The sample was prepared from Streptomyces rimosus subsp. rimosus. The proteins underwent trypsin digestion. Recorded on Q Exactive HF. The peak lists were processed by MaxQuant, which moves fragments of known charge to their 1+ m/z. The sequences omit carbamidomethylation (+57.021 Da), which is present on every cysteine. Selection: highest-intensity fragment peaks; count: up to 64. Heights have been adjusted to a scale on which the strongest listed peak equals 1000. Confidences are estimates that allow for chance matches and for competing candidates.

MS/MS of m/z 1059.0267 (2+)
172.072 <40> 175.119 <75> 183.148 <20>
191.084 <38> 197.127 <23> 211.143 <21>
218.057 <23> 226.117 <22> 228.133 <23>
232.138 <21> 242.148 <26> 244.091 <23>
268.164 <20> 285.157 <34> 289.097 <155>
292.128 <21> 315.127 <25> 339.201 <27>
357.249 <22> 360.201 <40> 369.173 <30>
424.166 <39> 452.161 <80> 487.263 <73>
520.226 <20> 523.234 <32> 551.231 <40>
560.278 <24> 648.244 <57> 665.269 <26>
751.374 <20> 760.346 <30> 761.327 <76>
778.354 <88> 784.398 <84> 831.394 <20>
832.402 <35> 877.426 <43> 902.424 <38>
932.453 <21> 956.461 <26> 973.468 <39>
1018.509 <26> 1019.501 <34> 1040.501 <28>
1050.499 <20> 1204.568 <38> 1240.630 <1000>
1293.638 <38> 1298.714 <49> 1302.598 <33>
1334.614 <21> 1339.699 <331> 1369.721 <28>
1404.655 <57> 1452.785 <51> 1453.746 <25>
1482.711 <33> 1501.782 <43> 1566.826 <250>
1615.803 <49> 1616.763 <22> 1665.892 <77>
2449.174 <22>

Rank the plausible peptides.
CGAYVNIVPAVAAAAEAEGAGR
Estimated confidence: almost certain, 99%

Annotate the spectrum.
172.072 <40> [?] 175.119 <75> [y1] 183.148 <20> [?]
191.084 <38> [?] 197.127 <23> [int VP] 211.143 <21> [?]
218.057 <23> [b2] 226.117 <22> [?] 228.133 <23> [int NI]
232.138 <21> [y2] 242.148 <26> [int AVA] 244.091 <23> [?]
268.164 <20> [int VPA] 285.157 <34> [int AAAA] 289.097 <155> [b3]
292.128 <21> [int GAY] 315.127 <25> [int EGAG] 339.201 <27> [int PAVA]
357.249 <22> [?] 360.201 <40> [y4] 369.173 <30> [?]
424.166 <39> [a4] 452.161 <80> [b4] 487.263 <73> [?]
520.226 <20> [?] 523.234 <32> [a5] 551.231 <40> [b5]
560.278 <24> [y6] 648.244 <57> [b6-NH3] 665.269 <26> [b6]
751.374 <20> [?] 760.346 <30> [y8] 761.327 <76> [b7-NH3]
778.354 <88> [b7] 784.398 <84> [?] 831.394 <20> [y9]
832.402 <35> [?] 877.426 <43> [b8] 902.424 <38> [y10]
932.453 <21> [?] 956.461 <26> [b9-H2O] 973.468 <39> [y11]
1018.509 <26> [?] 1019.501 <34> [?] 1040.501 <28> [?]
1050.499 <20> [prec-NH3++] 1204.568 <38> [?] 1240.630 <1000> [y14]
1293.638 <38> [?] 1298.714 <49> [?] 1302.598 <33> [?]
1334.614 <21> [?] 1339.699 <331> [y15] 1369.721 <28> [?]
1404.655 <57> [?] 1452.785 <51> [y16] 1453.746 <25> [?]
1482.711 <33> [?] 1501.782 <43> [?] 1566.826 <250> [y17]
1615.803 <49> [?] 1616.763 <22> [?] 1665.892 <77> [y18]
2449.174 <22> [?]

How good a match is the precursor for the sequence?
Using the theoretical m/z of 1059.0258, one obtains an error of +0.8 ppm.

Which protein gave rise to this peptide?
Carbon monoxide dehydrogenase small chain (cutS2, A0ABY3Z734), residues 156 to 177.